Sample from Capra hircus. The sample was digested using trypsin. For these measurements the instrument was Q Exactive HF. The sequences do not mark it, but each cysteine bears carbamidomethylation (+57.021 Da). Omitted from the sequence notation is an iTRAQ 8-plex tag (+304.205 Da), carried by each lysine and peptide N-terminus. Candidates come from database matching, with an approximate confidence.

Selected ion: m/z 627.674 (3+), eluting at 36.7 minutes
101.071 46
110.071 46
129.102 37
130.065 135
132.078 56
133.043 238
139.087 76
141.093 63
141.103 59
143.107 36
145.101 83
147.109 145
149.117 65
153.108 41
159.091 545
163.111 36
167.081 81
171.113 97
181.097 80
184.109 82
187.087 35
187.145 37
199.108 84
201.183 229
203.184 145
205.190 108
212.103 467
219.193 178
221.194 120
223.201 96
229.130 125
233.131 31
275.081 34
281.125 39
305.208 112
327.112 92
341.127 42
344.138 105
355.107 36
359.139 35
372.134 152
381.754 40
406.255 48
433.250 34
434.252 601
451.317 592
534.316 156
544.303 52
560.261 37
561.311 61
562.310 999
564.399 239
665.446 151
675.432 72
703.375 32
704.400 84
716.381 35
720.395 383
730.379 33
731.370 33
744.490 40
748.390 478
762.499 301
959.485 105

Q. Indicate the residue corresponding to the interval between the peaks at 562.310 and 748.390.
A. The gap is 186.080, which matches tryptophan (W), residue mass 186.079.

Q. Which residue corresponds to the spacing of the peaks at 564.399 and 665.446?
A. gap=101.047; residue=threonine (T); residue mass=101.048

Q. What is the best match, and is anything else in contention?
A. {"EQWPNCPTIK": "99%"}

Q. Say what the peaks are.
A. 101.071 -> imm(Q) | 133.043 -> imm(C(cam)) | 159.091 -> imm(W) | 171.113 -> int. PT-28 | 181.097 -> int. PT-18 | 184.109 -> int. PN-28 | 199.108 -> int. PT | 212.103 -> int. PN | 275.081 -> int. NC | 305.208 -> tag ion | 341.127 -> int. CPT-18 | 359.139 -> int. CPT | 372.134 -> int. PNC | 381.754 -> y4^2 | 406.255 -> a1 | 434.252 -> b1 | 451.317 -> y1 | 534.316 -> a2 | 544.303 -> b2-18 | 562.310 -> b2 | 564.399 -> y2 | 665.446 -> y3 | 720.395 -> a3 | 730.379 -> b3-18 | 731.370 -> b3-17 | 744.490 -> y4-18 | 748.390 -> b3 | 762.499 -> y4 | 959.485 -> b5

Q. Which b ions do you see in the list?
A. b1, b2, b3 and b5.

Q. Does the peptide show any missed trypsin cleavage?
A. No site was missed.

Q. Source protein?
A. Cathepsin B (A0A8C2NN98), residues 88 to 97 (not unique: other genes encoding it, 3).